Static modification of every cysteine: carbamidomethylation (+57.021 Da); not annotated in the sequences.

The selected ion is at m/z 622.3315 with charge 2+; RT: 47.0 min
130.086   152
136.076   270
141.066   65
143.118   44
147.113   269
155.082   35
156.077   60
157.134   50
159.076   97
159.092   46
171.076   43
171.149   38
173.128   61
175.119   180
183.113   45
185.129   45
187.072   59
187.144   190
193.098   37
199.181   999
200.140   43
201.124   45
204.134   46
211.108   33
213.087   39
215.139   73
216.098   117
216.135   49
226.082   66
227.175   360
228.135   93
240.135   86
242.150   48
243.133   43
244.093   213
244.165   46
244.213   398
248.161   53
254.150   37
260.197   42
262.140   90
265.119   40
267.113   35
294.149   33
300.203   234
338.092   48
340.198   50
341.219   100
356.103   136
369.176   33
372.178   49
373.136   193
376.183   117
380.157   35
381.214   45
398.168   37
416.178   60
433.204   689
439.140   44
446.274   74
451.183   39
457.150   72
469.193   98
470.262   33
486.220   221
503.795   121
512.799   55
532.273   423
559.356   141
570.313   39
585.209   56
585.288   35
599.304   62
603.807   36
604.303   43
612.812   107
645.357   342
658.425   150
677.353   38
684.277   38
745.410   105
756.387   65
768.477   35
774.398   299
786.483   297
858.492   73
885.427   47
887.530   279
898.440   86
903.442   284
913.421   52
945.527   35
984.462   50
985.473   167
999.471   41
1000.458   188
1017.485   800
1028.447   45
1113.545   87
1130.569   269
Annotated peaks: 130.086 y1-NH3 | 147.113 y1 | 199.181 a2 | 200.140 int LN-CO | 215.139 int EL-CO | 216.098 int NE-CO | 226.082 int NE-H2O | 227.175 b2 | 228.135 int LN | 243.133 int EL | 244.093 int NE | 262.140 y2 | 341.219 b3 | 372.178 int EEL | 373.136 int NEE | 376.183 y3 | 416.178 y4-NH3 | 433.204 y4 | 470.262 b4 | 486.220 int LNEE | 532.273 y5 | 599.304 b5 | 645.357 y6 | 756.387 y7-H2O | 774.398 y7 | 885.427 y8-H2O | 903.442 y8 | 999.471 y9-H2O | 1000.458 y9-NH3 | 1017.485 y9 | 1113.545 y10-NH3 | 1130.569 y10
Top hit: ILNEELVGNDK
Conf.: 0.99
Mods: none
Theoretical neutral mass: 1242.6456 Da
Backbone bonds with an ion: 10 of 10
Protein match: Uncharacterized protein (EHI_000470, C4LZ98)
Position in protein: 678-688
Organism: Entamoeba histolytica

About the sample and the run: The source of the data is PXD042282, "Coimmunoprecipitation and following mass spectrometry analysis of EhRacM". Sample from Entamoeba histolytica HM-1:IMSS. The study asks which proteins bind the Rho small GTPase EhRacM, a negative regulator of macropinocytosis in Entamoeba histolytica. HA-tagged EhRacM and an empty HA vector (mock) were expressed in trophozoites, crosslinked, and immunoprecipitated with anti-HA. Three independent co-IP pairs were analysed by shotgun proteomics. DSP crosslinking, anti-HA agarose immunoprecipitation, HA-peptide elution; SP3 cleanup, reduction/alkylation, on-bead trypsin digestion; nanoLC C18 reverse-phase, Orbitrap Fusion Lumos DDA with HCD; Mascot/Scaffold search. The sample: strain: HM-1:IMSS; material: trophozoites; genotype: HA-EhRacM overexpression; treatment: DSP crosslinking; medium: BIS medium; extract: anti-HA co-immunoprecipitation eluate. Peptides were generated by digestion with trypsin. Measurements were performed with Orbitrap Fusion Lumos as the instrument.